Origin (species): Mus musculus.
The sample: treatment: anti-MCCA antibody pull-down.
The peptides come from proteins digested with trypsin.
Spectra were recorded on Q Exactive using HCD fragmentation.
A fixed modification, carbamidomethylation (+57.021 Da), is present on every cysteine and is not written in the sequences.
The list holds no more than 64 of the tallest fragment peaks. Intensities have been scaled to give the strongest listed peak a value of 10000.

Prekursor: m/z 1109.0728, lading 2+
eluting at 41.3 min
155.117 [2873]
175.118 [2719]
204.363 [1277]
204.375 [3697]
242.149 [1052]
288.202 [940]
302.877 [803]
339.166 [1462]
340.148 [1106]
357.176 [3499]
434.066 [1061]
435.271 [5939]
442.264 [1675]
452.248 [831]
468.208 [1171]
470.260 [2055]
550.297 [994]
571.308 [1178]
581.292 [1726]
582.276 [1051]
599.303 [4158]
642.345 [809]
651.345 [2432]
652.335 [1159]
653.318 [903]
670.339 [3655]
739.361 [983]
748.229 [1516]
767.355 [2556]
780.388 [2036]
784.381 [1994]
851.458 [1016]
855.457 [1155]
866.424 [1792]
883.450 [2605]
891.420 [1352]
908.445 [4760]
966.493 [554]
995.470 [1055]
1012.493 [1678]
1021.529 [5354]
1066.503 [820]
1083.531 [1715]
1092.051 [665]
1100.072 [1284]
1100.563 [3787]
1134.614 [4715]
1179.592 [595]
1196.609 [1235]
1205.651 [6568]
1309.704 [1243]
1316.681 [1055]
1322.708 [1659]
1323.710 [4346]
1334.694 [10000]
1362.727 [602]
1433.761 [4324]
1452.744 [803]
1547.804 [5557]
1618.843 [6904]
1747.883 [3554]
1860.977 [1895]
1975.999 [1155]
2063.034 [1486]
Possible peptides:
1. [Delta:H(2)C(2)]-KSDLEANVEALIQETDFLR [90%]
Mods: an acetaldehyde adduct on the N-terminus; Theoretical neutral mass: 2216.1325 Da; Precursor error: -0.6 ppm; Bonds covered: 18 of 18; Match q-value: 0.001; Neutral mass: 2216.131 Da; Order not shown by the fragments: none
Interpreted peaks: b1 = 155.12 | y1 = 175.12 | b2 = 242.15 | y2 = 288.20 | b3-H2O = 339.17 | b3-NH3 = 340.15 | b3 = 357.18 | y3 = 435.27 | a4 = 442.26 | b4-H2O = 452.25 | b4 = 470.26 | y4 = 550.30 | a5 = 571.31 | b5-H2O = 581.29 | b5-NH3 = 582.28 | b5 = 599.30 | a6 = 642.35 | y5 = 651.35 | b6-H2O = 652.34 | b6-NH3 = 653.32 | b6 = 670.34 | b7-NH3 = 767.36 | y6 = 780.39 | b7 = 784.38 | a8 = 855.46 | b8-NH3 = 866.42 | b8 = 883.45 | y7-NH3 = 891.42 | y7 = 908.45 | b9-NH3 = 995.47 | b9 = 1012.49 | y8 = 1021.53 | b10-NH3 = 1066.50 | b10 = 1083.53 | prec-H2O²⁺ = 1100.07 | prec-NH3²⁺ = 1100.56 | y9 = 1134.61 | b11-NH3 = 1179.59 | b11 = 1196.61 | y10 = 1205.65 | b12 = 1309.70 | y11-H2O = 1316.68 | y11 = 1334.69 | y12 = 1433.76 | y13 = 1547.80 | y14 = 1618.84 | y15 = 1747.88 | y16 = 1860.98 | y17 = 1976.00 | y18 = 2063.03